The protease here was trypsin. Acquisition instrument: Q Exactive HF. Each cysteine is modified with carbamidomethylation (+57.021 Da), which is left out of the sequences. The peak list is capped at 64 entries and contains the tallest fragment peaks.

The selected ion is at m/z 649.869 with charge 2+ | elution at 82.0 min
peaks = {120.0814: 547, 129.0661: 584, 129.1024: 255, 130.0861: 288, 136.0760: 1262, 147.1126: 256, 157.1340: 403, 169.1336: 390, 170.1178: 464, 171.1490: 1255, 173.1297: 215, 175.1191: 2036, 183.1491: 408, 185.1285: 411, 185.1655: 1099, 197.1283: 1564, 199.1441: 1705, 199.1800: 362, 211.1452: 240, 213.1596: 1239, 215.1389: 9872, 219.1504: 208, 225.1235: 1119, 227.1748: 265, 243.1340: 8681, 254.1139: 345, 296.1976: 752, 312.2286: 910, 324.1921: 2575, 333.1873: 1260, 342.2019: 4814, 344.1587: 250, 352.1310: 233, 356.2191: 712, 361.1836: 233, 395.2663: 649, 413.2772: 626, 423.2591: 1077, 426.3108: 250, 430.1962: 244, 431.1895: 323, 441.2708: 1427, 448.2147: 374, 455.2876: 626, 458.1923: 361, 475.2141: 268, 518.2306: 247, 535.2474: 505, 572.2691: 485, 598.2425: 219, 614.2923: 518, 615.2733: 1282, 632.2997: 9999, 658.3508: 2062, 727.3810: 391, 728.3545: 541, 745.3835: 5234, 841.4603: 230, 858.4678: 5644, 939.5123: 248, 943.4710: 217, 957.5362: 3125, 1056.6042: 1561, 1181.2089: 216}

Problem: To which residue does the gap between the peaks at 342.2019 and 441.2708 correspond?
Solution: The observed gap, 99.0689, agrees with the residue mass of valine (V), 99.0684.

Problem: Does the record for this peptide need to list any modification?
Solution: The answer is no.

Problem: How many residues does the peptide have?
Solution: Residue count: 12.

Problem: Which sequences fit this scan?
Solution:
1) EIVVILPSSGER (99%)

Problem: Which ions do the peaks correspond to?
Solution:
  171.1490 internal VV-CO
  175.1191 y1
  183.1491 internal LP-CO
  185.1655 internal IV-CO
  199.1441 internal VV
  199.1800 internal IL-CO
  211.1452 internal LP
  213.1596 internal IV
  215.1389 a2
  225.1235 b2-H2O
  227.1748 internal IL
  243.1340 b2
  312.2286 internal IVV
  324.1921 b3-H2O
  342.2019 b3
  344.1587 y3-NH3
  361.1836 y3
  413.2772 a4
  423.2591 b4-H2O
  431.1895 y4-NH3
  441.2708 b4
  448.2147 y4
  535.2474 y5
  614.2923 y6-H2O
  615.2733 y6-NH3
  632.2997 y6
  728.3545 y7-NH3
  745.3835 y7
  858.4678 y8
  957.5362 y9
  1056.6042 y10

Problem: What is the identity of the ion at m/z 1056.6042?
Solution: m/z 1056.6042 is assigned as y10, that is, the last 10 residues (VVILPSSGER), charge 1+.

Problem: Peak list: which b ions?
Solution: b2, b3 and b4.

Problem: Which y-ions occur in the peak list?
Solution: y1, y3, y4, y5, y6, y7, y8, y9 and y10.